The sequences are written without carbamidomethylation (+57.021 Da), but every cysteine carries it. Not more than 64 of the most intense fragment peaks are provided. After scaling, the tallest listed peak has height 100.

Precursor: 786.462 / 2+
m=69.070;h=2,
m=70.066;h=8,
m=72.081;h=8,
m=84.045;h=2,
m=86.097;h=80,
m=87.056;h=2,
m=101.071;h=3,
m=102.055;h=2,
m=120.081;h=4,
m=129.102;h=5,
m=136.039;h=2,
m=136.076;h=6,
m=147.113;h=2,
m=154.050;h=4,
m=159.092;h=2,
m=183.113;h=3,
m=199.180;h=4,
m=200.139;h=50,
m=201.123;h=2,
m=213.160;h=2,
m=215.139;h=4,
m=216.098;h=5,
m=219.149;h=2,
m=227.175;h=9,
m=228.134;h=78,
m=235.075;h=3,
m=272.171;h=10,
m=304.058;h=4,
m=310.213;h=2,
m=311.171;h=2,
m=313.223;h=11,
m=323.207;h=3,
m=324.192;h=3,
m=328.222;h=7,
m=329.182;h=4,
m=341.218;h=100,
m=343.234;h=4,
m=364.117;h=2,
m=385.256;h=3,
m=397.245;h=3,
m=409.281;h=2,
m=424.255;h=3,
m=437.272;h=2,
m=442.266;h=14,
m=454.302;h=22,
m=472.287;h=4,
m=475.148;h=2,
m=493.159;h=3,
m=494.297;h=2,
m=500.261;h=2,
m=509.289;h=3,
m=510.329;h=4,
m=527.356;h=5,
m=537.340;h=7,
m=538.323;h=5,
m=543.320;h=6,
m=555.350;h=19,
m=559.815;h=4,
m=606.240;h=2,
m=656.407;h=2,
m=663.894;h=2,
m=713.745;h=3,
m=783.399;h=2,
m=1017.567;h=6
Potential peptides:
  NLILTPYTIASLPR, probability 99%
Chemical formula: C73H122N18O20; Matched intensity: 81%; Cleavages seen: 9 of 13; From protein: Large subunit ribosomal protein L14e (CNAG_04799, J9VSL1); Species: Cryptococcus neoformans; Precursor neutral mass: 1570.909 Da; Order taken from the database: N1-L2, P6-T8, P13-R14
Peak assignments:
272.171  y2
385.256  y3
472.287  y4
543.320  y5
656.407  y6
1017.567  y9
509.289  y9++
559.815  y10++
228.134  b2
341.218  b3
454.302  b4
555.350  b5
663.894  y12-H2O++
323.207  b3-H2O
324.192  b3-NH3
437.272  b4-NH3
537.340  b5-H2O
538.323  b5-NH3
87.056  a1
200.139  a2
313.223  a3
527.356  a5
183.113  SL-H2O internal
199.180  LI-CO internal
201.123  SL internal
215.139  LT internal
227.175  LI internal
310.213  ILT-H2O internal
328.222  ILT internal
70.066  imm(P)
86.097  imm(L/I)
136.076  imm(Y)

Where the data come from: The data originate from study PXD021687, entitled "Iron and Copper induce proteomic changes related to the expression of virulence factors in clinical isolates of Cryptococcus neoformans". Sample source (organism): Cryptococcus neoformans VNI. Sample details: strain: clinical isolate 2807 (VNI); material: cytoplasmic protein extract of yeast cells; medium: minimal medium. Digestion protease: trypsin. The spectra were recorded on Q Exactive HF.